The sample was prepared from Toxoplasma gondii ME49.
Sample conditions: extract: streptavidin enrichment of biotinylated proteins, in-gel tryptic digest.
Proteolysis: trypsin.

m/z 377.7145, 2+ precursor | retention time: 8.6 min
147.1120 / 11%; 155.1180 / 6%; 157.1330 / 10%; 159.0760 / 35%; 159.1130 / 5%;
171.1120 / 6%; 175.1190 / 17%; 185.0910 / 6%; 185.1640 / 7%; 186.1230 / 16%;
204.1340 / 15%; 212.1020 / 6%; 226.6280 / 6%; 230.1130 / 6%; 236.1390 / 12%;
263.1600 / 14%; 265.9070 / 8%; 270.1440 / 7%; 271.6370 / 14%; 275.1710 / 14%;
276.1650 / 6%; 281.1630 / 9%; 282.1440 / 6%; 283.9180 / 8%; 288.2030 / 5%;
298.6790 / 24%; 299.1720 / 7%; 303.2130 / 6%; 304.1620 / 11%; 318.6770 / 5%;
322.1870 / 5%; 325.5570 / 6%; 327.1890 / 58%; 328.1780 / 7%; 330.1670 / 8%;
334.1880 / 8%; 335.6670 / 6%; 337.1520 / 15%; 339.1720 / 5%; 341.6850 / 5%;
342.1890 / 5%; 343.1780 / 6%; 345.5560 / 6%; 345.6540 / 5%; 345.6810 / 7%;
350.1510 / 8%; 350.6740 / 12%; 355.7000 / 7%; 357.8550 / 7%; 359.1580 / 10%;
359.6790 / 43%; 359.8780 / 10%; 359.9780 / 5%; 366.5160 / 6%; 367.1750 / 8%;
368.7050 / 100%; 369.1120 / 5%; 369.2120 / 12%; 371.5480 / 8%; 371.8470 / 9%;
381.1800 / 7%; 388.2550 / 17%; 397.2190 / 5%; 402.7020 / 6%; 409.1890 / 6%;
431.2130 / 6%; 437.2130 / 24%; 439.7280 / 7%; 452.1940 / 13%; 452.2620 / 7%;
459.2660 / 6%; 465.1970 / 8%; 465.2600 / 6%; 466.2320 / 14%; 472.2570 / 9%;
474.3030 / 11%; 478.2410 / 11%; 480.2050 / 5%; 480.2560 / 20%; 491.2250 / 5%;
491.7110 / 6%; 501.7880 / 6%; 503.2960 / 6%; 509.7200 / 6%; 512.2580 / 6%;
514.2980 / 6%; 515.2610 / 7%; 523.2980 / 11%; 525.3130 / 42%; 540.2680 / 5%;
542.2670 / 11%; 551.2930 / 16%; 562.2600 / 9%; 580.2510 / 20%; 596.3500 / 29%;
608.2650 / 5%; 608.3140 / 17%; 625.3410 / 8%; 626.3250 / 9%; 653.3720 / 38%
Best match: TGAHLAGK (99%)
Error: +1.5 ppm; Bond coverage: 7 of 7; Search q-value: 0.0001; Protein: ATPase, AAA family protein (TGME49_234420, A0A125YNK2); Order not fixed by the main ion series: none
Fragment assignments: 147.1120 y1 | 159.0760 b2 | 186.1230 y2-H2O | 204.1340 y2 | 212.1020 b3-H2O | 230.1130 b3 | 263.1600 y5++ | 275.1710 y3 | 298.6790 y6++ | 318.6770 y7-NH3++ | 322.1870 int. AHL | 327.1890 y7++ | 367.1750 b4 | 368.7050 parent-H2O++ | 388.2550 y4 | 452.2620 a5 | 480.2560 b5 | 523.2980 a6 | 525.3130 y5 | 551.2930 b6 | 596.3500 y6 | 608.3140 b7 | 653.3720 y7